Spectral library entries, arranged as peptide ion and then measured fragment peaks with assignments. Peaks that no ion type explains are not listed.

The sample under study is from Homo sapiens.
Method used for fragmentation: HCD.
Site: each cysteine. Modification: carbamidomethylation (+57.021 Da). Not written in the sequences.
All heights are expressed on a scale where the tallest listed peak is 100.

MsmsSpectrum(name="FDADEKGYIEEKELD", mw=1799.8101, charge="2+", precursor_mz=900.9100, peak_list={120.081: (11, "imm F"), 134.044: (6, "y1"), 215.138: (8, "internal-IE-CO"), 230.147: (4, "internal-EK-CO"), 235.107: (8, "a2"), 240.133: (34, "internal-EK-H2O"), 243.133: (12, "internal-IE"), 258.143: (5, "internal-EK"), 263.102: (44, "b2"), 334.137: (8, "b3"), 369.175: (11, "internal-EEK-H2O"), 387.186: (6, "internal-EEK"), 431.142: (6, "internal-DADE"), 449.162: (31, "b4"), 500.269: (7, "internal-IEEK"), 504.266: (39, "y4"), 550.210: (7, "a5"), 578.204: (22, "b5"), 612.302: (6, "y10 2+"), 633.308: (25, "y5"), 676.823: (9, "y11 2+"), 760.844: (7, "y13-H2O 2+"), 762.343: (25, "y6"), 763.327: (9, "b7"), 768.848: (46, "b13-H2O 2+"), 777.848: (100, "b13 2+"), 834.387: (54, "b14 2+"), 891.903: (10, "precursor-H2O 2+"), 892.394: (22, "precursor-NH3 2+"), 926.388: (33, "b8"), 1038.505: (7, "y8"), 1039.473: (37, "b9"), 1095.525: (40, "y9"), 1168.510: (30, "b10"), 1223.616: (9, "y10"), 1297.555: (30, "b11"), 1352.640: (7, "y11"), 1425.648: (8, "b12")})
P(correct): 99%

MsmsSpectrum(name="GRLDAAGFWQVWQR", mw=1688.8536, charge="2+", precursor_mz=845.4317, peak_list={112.087: (3, "imm R-NH3"), 158.092: (3, "y1-NH3"), 159.091: (18, "imm W"), 175.118: (31, "y1"), 197.102: (23, "b2-NH3"), 214.128: (9, "b2"), 229.118: (3, "internal-LD"), 286.149: (14, "y2-NH3"), 303.173: (5, "y2"), 315.141: (4, "internal-WQ"), 425.207: (4, "b4-NH3"), 442.239: (100, "b4"), 472.227: (14, "y3-NH3"), 489.254: (17, "y3"), 496.251: (4, "b5-NH3"), 513.277: (6, "b5"), 588.324: (7, "y4"), 641.333: (5, "b7"), 716.374: (7, "y5"), 788.396: (9, "b8"), 836.431: (7, "precursor-H2O 2+"), 836.922: (20, "precursor-NH3 2+"), 902.462: (16, "y6"), 974.469: (5, "b9"), 1102.532: (17, "b10"), 1106.551: (27, "y8"), 1173.614: (17, "a11"), 1177.590: (19, "y9"), 1201.600: (27, "b11"), 1248.623: (64, "y10"), 1249.627: (64, "y10 isotope"), 1363.659: (5, "y11"), 1364.668: (6, "y11 isotope"), 1476.718: (13, "y12"), 1477.714: (15, "y12 isotope")})
P(correct): 99%

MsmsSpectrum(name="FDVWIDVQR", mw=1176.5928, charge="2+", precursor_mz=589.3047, peak_list={84.045: (4, "imm Q-NH3"), 86.097: (69, "imm L/I"), 101.071: (4, "imm Q"), 120.081: (74, "imm F"), 159.092: (53, "imm W"), 175.119: (20, "y1"), 201.123: (4, "internal-ID-CO"), 229.117: (4, "internal-ID"), 235.108: (36, "a2"), 263.102: (80, "b2"), 286.154: (18, "y2-NH3"), 303.178: (5, "y2"), 362.170: (16, "b3"), 402.246: (39, "y3"), 500.245: (5, "y4-NH3"), 514.269: (3, "internal-DVWI"), 517.274: (48, "y4"), 548.249: (10, "b4"), 630.356: (92, "y5"), 816.437: (100, "y6"), 915.501: (29, "y7"), 1030.531: (7, "y8"), 1031.536: (7, "y8 isotope")})
P(correct): 99%

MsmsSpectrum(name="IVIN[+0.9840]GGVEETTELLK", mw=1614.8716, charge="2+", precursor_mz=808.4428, peak_list={102.055: (8, "imm E"), 129.102: (18, "y1-H2O"), 130.086: (10, "y1-NH3"), 147.113: (24, "y1"), 173.055: (3, "internal-N[+0.9840]G"), 185.165: (95, "a2"), 201.123: (3, "internal-IN[+0.9840]-CO"), 213.160: (100, "b2"), 229.118: (4, "internal-IN[+0.9840]"), 230.077: (4, "internal-N[+0.9840]GG"), 260.197: (9, "y2"), 286.139: (8, "internal-IN[+0.9840]G"), 326.246: (4, "b3"), 329.145: (13, "internal-N[+0.9840]GGV"), 373.280: (9, "y3"), 603.371: (4, "y5"), 645.826: (4, "y12 2+"), 702.366: (44, "y13 2+"), 704.423: (13, "y6"), 833.460: (18, "y7"), 944.498: (3, "y8-H2O"), 962.507: (36, "y8"), 1061.567: (8, "y9"), 1118.592: (19, "y10"), 1175.614: (23, "y11"), 1272.619: (3, "y12-H2O"), 1290.640: (85, "y12"), 1403.723: (35, "y13")})
P(correct): 99%

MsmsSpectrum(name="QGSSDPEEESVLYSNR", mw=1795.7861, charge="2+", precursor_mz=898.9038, peak_list={175.120: (6, "y1"), 186.088: (12, "b2"), 199.108: (5, "internal-PE-CO"), 227.103: (9, "internal-PE"), 255.112: (5, "b3-H2O"), 256.093: (22, "b3-NH3"), 273.121: (6, "b3"), 289.162: (7, "y2"), 356.147: (23, "internal-PEE"), 376.196: (54, "y3"), 457.170: (87, "b5-H2O"), 475.179: (29, "b5"), 485.189: (20, "internal-PEEE"), 539.261: (48, "y4"), 652.348: (48, "y5"), 661.817: (20, "y11 2+"), 751.411: (7, "y6"), 838.448: (33, "y7"), 889.899: (20, "precursor-H2O 2+"), 890.392: (31, "precursor-NH3 2+"), 967.491: (29, "y8"), 1096.534: (24, "y9"), 1322.626: (100, "y11")})
P(correct): 99%